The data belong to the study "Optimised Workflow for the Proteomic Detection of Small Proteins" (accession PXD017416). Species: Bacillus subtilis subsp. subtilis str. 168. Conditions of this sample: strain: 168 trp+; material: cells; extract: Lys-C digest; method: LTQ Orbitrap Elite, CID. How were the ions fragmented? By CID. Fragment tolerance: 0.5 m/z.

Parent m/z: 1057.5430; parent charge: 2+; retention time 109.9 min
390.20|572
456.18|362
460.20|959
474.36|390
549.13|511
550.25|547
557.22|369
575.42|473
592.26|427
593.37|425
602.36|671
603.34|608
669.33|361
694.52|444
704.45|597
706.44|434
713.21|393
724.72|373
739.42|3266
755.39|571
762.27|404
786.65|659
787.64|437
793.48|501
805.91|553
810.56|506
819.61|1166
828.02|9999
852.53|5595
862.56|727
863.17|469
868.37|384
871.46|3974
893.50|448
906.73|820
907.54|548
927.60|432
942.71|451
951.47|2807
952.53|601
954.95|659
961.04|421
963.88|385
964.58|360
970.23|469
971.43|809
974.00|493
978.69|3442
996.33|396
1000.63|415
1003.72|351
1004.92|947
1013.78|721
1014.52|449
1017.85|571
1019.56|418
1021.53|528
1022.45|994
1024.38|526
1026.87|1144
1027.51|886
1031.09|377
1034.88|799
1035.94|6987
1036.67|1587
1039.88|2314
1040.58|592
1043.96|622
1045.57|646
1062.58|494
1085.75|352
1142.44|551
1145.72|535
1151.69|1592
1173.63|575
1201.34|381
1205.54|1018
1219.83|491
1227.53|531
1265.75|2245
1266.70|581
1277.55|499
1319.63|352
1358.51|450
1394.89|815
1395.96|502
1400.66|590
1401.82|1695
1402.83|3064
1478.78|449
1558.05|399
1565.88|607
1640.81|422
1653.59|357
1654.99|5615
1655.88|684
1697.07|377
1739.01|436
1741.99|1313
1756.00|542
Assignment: [+43.0058]-DTLSPYENVTVIHQDVLK
Reliability: leaning
Neutral mass: 2113.071 Da
Annotated peaks:
474.36 y4
602.36 y5
739.42 y6
852.53 y7
951.47 y8
1151.69 y10
1265.75 y11
1394.89 y12
1654.99 y14
828.02 y14^2
1741.99 y15
871.46 y15^2
978.69 y17^2
460.20 b4
557.22 b5
1062.58 b9
1640.81 b14
1756.00 b15
1045.57 b9-NH3
952.53 y8+i
1266.70 y11+i
1395.96 y12+i
1655.88 y14+i